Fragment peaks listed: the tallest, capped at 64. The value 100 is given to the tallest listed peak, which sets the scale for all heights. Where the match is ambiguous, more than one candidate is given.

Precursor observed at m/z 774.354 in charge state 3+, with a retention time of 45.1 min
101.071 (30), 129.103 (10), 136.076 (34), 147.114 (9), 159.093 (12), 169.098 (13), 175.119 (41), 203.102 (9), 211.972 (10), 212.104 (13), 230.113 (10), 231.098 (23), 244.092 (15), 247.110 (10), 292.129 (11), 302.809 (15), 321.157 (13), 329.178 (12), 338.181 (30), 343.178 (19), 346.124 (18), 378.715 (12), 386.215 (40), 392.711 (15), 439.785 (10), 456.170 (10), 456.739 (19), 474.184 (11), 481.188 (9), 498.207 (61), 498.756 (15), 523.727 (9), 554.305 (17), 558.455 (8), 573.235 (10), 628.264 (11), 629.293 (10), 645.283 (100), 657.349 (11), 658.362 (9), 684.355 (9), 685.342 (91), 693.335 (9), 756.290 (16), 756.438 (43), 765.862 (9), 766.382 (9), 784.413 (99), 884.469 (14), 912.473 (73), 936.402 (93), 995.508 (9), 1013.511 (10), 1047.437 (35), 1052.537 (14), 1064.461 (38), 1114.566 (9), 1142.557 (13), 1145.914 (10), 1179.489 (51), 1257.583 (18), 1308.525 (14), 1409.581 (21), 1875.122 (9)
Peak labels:
y1+ 175.119
y2+ 338.181
y3+ 498.207
y4+ 645.283
y6+ 936.402
y7+ 1064.461
y8+ 1179.489
y9+ 1308.525
y10+ 1409.581
b2+ 230.113
b3+ 386.215
b5+ 554.305
b6+ 685.342
b6++ 343.178
b7+ 784.413
b7++ 392.711
b8+ 912.473
b8++ 456.739
b9+ 1013.511
b10+ 1142.557
b11+ 1257.583
b11++ 629.293
b12++ 693.335
y2-NH3+ 321.157
y3-NH3+ 481.188
y4-NH3+ 628.264
y7-NH3+ 1047.437
b2-H2O+ 212.104
b9-H2O+ 995.508
b9-NH3++ 498.756
b13-H2O++ 765.862
a6+ 657.349
a10+ 1114.566
PA internal 169.098
TE-CO internal 203.102
TE internal 231.098
DQ internal 244.092
QY internal 292.129
TED internal 346.124
QTED internal 474.184
immonium Q 101.071
immonium Y 136.076
Interpretation: TQRPAMVQTEDQYQFC[+57.0215]YR, 99%
PTMs: carbamidomethylation on C16
Calculated mass: 2320.0365 Da
Intensity explained: 82%
Bonds covered: 14 of 17
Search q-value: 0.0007
Residues whose order the peaks leave open: T1-Q2, P4-A5, Y13-Q14

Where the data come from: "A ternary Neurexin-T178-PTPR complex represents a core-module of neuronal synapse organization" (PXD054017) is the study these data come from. The study covers Mus musculus and Rattus norvegicus. Sample details: genotype: T178B knockdown (shRNA); treatment: affinity purification with anti-PTPRS; method: Q Exactive HF-X, HCD top25. Proteolysis was carried out with trypsin.